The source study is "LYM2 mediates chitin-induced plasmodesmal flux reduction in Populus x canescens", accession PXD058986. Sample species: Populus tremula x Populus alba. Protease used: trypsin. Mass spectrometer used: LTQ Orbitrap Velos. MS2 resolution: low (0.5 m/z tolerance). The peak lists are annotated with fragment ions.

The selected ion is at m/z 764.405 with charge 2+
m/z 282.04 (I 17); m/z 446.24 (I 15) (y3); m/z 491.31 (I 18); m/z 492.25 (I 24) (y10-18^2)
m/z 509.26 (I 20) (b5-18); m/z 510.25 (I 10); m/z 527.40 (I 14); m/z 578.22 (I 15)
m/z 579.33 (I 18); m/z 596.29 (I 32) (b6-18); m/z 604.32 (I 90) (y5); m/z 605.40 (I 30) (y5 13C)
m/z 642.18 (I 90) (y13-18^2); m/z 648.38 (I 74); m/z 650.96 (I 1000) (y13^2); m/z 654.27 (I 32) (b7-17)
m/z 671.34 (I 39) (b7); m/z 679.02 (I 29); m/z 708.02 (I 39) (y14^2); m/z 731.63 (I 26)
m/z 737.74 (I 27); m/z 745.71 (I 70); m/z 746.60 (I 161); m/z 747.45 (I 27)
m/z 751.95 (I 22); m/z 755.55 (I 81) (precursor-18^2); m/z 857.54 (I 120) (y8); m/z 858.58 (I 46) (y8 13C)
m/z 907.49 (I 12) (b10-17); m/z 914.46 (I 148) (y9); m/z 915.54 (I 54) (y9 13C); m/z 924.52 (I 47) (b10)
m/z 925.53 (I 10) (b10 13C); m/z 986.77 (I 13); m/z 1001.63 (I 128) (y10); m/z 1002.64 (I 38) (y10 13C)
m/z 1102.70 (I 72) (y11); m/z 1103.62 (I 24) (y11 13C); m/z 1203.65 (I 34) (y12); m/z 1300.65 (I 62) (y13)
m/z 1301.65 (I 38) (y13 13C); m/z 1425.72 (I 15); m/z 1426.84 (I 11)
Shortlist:
- INPTTSGPGVSALE[+57.0215]K | 0.70
- something else | 0.30
Neutral mass: 1526.795 Da